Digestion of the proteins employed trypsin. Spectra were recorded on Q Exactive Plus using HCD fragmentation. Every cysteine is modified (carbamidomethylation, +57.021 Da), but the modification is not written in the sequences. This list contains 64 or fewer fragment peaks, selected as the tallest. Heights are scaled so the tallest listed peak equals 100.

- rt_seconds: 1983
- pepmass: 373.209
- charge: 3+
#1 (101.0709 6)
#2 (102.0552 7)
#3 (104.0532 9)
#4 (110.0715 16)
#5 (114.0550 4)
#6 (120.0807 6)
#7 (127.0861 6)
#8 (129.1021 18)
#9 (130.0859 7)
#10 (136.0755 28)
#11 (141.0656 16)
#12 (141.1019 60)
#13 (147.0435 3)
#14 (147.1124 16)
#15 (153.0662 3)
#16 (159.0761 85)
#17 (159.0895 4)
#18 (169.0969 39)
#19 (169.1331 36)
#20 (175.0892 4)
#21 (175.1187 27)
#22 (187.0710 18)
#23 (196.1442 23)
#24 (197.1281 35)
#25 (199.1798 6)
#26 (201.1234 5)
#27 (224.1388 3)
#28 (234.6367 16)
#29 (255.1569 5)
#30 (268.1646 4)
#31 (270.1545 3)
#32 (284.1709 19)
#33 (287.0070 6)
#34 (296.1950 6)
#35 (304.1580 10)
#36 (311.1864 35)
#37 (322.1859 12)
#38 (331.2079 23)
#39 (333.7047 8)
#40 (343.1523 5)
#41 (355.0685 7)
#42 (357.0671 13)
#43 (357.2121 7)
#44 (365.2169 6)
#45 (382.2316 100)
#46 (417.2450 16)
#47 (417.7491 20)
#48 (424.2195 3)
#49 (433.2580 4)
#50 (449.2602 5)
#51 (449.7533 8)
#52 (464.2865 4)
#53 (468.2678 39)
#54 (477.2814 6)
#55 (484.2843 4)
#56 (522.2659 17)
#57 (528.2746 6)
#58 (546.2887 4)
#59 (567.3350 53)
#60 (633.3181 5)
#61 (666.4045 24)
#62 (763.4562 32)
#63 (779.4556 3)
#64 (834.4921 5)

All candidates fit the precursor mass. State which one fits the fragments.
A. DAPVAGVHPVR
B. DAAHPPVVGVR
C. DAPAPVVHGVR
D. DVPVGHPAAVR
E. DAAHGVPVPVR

Answer: C (DAPAPVVHGVR). Matches among the b and y ions: 4 for A, 3 for B, 13 for C, 1 for D and 2 for E.

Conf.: 0.99
What each peak is:
mz,ion
175.1187,y_1
331.2079,y_3
468.2678,y_4
234.6367,y_4^2
567.3350,y_5
284.1709,y_5^2
666.4045,y_6
333.7047,y_6^2
763.4562,y_7
382.2316,y_7^2
834.4921,y_8
417.7491,y_8^2
311.1864,y_9^3
187.0710,b_2
159.0761,a_2
141.1019,internal-AP-CO
169.0969,internal-AP
169.1331,internal-PV-CO
197.1281,internal-PV
268.1646,internal-APV
296.1950,internal-PVV
365.2169,internal-PAPV
433.2580,internal-PVVH
464.2865,internal-PAPVV
110.0715,imm(H)